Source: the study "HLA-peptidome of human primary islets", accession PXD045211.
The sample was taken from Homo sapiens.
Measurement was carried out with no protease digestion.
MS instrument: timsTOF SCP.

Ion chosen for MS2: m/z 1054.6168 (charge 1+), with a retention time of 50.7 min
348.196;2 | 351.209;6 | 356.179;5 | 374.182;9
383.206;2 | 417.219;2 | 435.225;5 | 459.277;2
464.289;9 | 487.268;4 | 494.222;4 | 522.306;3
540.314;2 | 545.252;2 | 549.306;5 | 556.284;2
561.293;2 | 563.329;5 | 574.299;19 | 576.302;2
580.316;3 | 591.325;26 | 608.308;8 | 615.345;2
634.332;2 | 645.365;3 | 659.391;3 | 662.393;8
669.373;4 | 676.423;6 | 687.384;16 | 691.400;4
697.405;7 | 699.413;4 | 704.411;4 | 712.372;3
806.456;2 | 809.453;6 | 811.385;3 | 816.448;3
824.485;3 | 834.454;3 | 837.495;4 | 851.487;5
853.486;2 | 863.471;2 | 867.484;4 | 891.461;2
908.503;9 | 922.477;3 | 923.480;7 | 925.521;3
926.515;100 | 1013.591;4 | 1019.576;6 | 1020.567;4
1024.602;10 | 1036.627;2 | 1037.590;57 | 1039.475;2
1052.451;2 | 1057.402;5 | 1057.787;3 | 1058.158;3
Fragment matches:
351.209	y_3
464.289	y_4
348.196	b_3
435.225	b_4
591.325	b_5
704.411	b_6
851.487	b_7
908.503	b_8
417.219	b_4-H2O
574.299	b_5-NH3
687.384	b_6-NH3
834.454	b_7-NH3
891.461	b_8-NH3
563.329	a_5
676.423	a_6
1037.590	precursor-NH3
Putative peptide: SLFSRLFGK
Match confidence: 99%
Precursor error: +11.8 ppm | Share of listed intensity explained: 38% | Bonds covered: 6 of 8 | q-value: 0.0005 | Neutral mass: 1053.610 Da | Stretches of unproven order: S1-F3